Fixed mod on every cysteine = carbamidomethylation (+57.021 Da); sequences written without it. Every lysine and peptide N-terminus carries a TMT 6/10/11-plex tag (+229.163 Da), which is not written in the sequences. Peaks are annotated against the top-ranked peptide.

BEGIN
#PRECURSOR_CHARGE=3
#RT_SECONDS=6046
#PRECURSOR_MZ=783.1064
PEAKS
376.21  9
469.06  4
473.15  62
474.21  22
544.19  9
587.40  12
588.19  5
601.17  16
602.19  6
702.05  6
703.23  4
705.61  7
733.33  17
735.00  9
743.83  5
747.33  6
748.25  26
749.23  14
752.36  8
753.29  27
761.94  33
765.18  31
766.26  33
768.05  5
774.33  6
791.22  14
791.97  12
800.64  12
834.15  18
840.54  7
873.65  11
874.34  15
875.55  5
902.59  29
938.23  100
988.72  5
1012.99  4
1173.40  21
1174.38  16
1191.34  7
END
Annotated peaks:
mz,ion
376.21,y1
473.15,y2
544.19,y3
601.17,y4
748.25,y5
766.26,y12++
1173.40,b9
587.40,b9++
743.83,b12++
800.64,b13++
874.34,b14++
902.59,b15++
938.23,b16++
735.00,b12-H2O++
791.22,b13-H2O++
474.21,y2 13C
602.19,y4 13C
749.23,y5 13C
1174.38,b9 13C
Best hit: AAAFLNENLPESIFGAPK (firm)
Mods: only the fixed ones
Formula: C103[13C]8H173N23[15N]2O30
Monoisotopic mass: 2346.2989 Da
Backbone bonds with an ion: 8 of 17
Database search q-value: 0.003
From protein: Splicing factor 3B subunit 3 (Sf3b3, Q921M3)
Protein's organism: Mus musculus
Measured neutral mass: 2346.297 Da

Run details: The material is from Mus musculus. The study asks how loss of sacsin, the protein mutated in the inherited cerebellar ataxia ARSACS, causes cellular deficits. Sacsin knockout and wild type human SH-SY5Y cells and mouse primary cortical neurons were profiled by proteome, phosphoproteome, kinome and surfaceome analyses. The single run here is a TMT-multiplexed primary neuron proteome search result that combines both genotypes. The proteins underwent trypsin digestion. Fragmentation | CID. Expect fragment mass errors of up to 0.5 m/z.